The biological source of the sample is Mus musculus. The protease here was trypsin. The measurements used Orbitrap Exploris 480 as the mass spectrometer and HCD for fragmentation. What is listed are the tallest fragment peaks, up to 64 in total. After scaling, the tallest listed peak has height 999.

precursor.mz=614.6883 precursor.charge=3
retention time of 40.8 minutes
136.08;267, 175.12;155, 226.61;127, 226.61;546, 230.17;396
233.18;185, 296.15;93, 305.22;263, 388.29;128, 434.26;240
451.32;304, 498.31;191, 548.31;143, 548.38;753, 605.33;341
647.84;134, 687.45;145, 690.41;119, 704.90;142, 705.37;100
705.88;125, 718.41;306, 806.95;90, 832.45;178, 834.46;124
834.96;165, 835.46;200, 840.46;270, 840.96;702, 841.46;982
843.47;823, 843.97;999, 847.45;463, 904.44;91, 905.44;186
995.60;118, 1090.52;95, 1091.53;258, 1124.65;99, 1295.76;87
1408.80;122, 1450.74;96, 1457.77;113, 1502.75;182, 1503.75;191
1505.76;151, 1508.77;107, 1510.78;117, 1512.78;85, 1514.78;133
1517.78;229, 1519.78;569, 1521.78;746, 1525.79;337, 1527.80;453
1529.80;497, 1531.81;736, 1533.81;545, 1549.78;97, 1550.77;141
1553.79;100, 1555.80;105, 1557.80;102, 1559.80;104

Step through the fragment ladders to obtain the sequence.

Neutral precursor mass: 1841.043 Da, from m/z 614.6883 at charge 3+.

Reading the y ions from the C-terminus, with water plus a proton (19.018) as the start:
y1 451.32: +432.30 = K(+304.21)
y2 548.38: +97.06 = P
y(n) 995.60: +447.22 = a stretch of undetermined residues
y(n) 1124.65: +129.05 = E
y(n) 1408.80: +284.15 = a gap that could be Q + R
The whole peptide (MH+) lies 433.25 above the last y ion, matching E with the terminal +304.21

b fragments, read from the N-terminus, starting with one proton (1.007):
b1 434.26: +433.25 = E with the terminal +304.21
b2 548.31: +114.05 = N
b3 605.33: +57.02 = G
b4 718.41: +113.08 = L/I
b5 847.45: +129.04 = E

That gives (+304.21)-ENGLE[447.22]PK(+304.21); these steps do not settle the rest. L stands for leucine or isoleucine, which have the same mass.

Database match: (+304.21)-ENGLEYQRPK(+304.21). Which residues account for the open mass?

447.22 = YQR (calculated 447.223)
The whole peptide comes to 1841.029 Da, against 1841.043 measured.

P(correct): 99%
Peaks accounted for:
| m/z | ion |
|---|---|
| 136.08 | Imm-Y |
| 305.22 | tag ion |
| 434.26 | b1 |
| 451.32 | y1 |
| 498.31 | y5²⁺ |
| 548.31 | b2 |
| 548.38 | y2 |
| 605.33 | b3 |
| 647.84 | b8²⁺ |
| 687.45 | y3-NH3 |
| 690.41 | a4 |
| 704.90 | y9²⁺ |
| 718.41 | b4 |
| 847.45 | b5 |
| 995.60 | y5 |
| 1124.65 | y6 |
| 1408.80 | y9 |